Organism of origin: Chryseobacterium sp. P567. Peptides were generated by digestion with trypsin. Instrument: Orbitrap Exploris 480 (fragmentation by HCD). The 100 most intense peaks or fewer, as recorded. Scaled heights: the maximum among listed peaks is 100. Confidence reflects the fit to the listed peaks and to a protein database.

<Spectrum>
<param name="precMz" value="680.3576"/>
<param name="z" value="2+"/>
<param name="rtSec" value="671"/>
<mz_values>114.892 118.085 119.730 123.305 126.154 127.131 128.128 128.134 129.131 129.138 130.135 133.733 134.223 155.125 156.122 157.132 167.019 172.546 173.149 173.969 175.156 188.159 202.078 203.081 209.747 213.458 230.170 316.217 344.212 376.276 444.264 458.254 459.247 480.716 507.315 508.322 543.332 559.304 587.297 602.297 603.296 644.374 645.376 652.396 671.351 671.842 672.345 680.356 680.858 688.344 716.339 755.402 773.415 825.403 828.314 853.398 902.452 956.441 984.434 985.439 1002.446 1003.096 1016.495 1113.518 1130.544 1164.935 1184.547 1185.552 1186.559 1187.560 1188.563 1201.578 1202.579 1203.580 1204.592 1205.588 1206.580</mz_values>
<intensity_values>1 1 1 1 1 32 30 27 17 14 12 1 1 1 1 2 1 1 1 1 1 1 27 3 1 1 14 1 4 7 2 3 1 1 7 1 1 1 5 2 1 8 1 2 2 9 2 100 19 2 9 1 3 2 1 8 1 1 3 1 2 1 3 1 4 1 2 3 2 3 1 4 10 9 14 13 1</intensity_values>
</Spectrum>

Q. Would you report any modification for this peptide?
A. Yes. Mods: a TMT 6/10/11-plex tag on the N-terminus and a TMT 6/10/11-plex tag on K7.

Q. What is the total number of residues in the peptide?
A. 7 residues long.

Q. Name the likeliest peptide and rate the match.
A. {"(tmt)-NNEEHMK(tmt)": "99%"}

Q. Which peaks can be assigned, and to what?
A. 127.131 (reporter ion) | 128.128 (reporter ion) | 128.134 (reporter ion) | 129.131 (reporter ion) | 129.138 (reporter ion) | 130.135 (reporter ion) | 230.170 (intact tag) | 316.217 (a(1)) | 344.212 (b(1)) | 376.276 (y(1)) | 458.254 (b(2)) | 507.315 (y(2)) | 508.322 (y(2)+i) | 559.304 (a(3)) | 587.297 (b(3)) | 644.374 (y(3)) | 645.376 (y(3)+i) | 671.351 (p-H2O^2) | 671.842 (p-NH3^2) | 672.345 (p-NH3^2+i) | 680.356 (p^2) | 680.858 (p^2+i) | 688.344 (a(4)) | 716.339 (b(4)) | 755.402 (y(4)-H2O) | 773.415 (y(4)) | 825.403 (a(5)) | 853.398 (b(5)) | 902.452 (y(5)) | 956.441 (a(6)) | 984.434 (b(6)) | 985.439 (b(6)+i) | 1016.495 (y(6))

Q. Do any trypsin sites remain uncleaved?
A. No missed sites.

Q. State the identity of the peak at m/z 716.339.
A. Ion b(4) is the peak at m/z 716.339: the first 4 residues (NNEE), charge 1+.

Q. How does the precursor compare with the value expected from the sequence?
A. The computed m/z is 680.3582; the error is therefore -0.9 ppm.

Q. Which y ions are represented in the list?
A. y1, y2, y3, y4, y5 and y6.